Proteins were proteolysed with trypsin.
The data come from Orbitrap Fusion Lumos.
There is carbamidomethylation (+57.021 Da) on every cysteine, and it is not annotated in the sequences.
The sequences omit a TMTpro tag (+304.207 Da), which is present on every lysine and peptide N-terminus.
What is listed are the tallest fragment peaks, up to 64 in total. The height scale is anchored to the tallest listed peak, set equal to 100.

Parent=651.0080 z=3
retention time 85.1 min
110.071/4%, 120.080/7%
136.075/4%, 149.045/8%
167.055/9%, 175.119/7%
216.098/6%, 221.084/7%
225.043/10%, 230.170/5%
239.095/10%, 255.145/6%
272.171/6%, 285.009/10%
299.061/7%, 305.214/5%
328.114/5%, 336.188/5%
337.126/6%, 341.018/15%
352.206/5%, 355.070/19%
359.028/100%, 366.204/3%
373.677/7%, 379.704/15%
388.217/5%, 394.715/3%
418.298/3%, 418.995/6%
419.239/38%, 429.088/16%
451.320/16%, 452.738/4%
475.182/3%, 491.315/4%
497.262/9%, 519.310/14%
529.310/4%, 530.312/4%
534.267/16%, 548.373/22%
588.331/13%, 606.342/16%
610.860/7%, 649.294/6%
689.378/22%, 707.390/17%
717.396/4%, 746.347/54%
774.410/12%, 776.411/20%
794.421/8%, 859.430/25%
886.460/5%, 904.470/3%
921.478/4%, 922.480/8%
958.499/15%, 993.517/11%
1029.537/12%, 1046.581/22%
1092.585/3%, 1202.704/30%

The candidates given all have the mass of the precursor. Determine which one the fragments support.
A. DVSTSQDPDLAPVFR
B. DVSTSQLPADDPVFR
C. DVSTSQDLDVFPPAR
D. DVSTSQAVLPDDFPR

Answer: D
b and y ions matched to peaks: 7 for A, 7 for B, 7 for C and 17 for D.

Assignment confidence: 0.99
Matched peaks: imm. F 120.080 | y(1) 175.119 | internal SQ 216.098 | y(2)-NH3 255.145 | y(2) 272.171 | intact tag 305.214 | internal PDD 328.114 | y(6)^2 373.677 | y(3) 419.239 | internal PDDF 475.182 | a(2) 491.315 | b(2) 519.310 | y(4) 534.267 | b(3)-H2O 588.331 | b(3) 606.342 | y(5) 649.294 | b(4)-H2O 689.378 | b(4) 707.390 | y(6) 746.347 | b(5)-H2O 776.411 | b(5) 794.421 | y(7) 859.430 | b(6)-H2O 904.470 | b(6) 922.480 | y(8) 958.499 | b(7) 993.517 | y(9) 1029.537 | b(8) 1092.585